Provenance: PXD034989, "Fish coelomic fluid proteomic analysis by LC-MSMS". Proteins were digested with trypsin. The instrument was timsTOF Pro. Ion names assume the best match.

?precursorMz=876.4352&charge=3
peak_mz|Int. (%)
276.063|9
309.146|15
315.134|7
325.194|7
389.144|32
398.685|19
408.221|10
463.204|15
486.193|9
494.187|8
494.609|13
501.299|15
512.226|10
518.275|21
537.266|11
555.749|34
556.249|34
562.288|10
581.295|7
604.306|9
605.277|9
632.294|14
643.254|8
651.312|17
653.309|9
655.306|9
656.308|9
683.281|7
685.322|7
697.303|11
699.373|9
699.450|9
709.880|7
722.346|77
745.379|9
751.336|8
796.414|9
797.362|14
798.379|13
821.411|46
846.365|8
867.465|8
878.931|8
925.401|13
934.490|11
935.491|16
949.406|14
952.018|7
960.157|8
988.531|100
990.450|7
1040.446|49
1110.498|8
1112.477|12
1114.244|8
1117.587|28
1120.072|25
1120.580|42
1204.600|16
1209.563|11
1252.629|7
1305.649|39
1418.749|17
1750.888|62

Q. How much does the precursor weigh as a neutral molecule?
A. Take the m/z, subtract 1.00728, multiply what remains by 3, and you get 2626.284 Da.

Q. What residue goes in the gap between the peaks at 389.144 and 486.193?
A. It works out to 97.049, which fits proline (P) (residue mass 97.053).

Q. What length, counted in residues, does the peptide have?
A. Number of residues: 23.

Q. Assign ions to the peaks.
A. 988.531 y8 | 1117.587 y9 | 1204.600 y10 | 1305.649 y11 | 1418.749 y12 | 709.880 y12 2+ | 1120.072 y20 2+ | 276.063 b2 | 389.144 b3 | 486.193 b4 | 697.303 b6 | 925.401 b8 | 1110.498 b10 | 1209.563 b11 | 408.221 internal-PPNV | 537.266 internal-PPNVE | 632.294 internal-PEELY | 1120.580 y20 2+ M+1

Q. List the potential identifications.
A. C(+57.02)DIPPNVENAVITSEPEELYLPK - 0.99

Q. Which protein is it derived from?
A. Complement factor H like 2 (cfhl2, A0A9Q9VML8, Cyprinus carpio), residues 325 to 347; it is shared, with other genes numbering 3.

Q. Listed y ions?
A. y8, y9, y10, y11, y12 and y20.